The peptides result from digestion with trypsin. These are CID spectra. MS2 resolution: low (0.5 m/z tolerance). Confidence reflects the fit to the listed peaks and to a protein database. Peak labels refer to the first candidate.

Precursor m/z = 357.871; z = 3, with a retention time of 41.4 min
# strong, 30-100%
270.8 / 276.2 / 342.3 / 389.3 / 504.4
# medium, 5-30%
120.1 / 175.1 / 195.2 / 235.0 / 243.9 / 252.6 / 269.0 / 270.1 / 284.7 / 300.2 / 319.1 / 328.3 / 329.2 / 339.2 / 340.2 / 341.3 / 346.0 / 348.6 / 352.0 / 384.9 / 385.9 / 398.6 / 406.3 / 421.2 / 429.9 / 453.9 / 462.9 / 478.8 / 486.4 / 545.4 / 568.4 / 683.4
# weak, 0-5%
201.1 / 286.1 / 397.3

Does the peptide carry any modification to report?
No, none.

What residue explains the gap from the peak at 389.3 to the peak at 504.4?
gap=115.1; residue=aspartate (D); residue mass=115.0

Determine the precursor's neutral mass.
From (m/z − 1.00728) × 3 we get 1070.591 Da.

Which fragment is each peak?
175.1,y1 +R
276.2,y2 +T
389.3,y3 +L
195.2,y3^2+
504.4,y4 +D
252.6,y4^2+
406.3,y7^2+ +HAV
462.9,y8^2+ +L
568.4,b5
284.7,b5^2+
683.4,b6 +D
342.3,b6^2+
243.9,y4-H2O^2+
397.3,y7-H2O^2+
453.9,y8-H2O^2+
352.0,precursor-H2O^3+
120.1,immonium F

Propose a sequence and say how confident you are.
FLHAVDLTR
Posterior probability: 0.99

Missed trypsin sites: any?
No missed sites.

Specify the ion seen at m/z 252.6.
The ion at m/z 252.6 is y4^2+, corresponding to the last 4 residues (DLTR), charge 2+.

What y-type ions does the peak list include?
y1, y2, y3, y4, y7 and y8.

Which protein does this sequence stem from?
Protocadherin Fat 4 (CGI_10011029, K1QB61), residues 2149 to 2157; the same sequence is also encoded elsewhere (other genes: 1).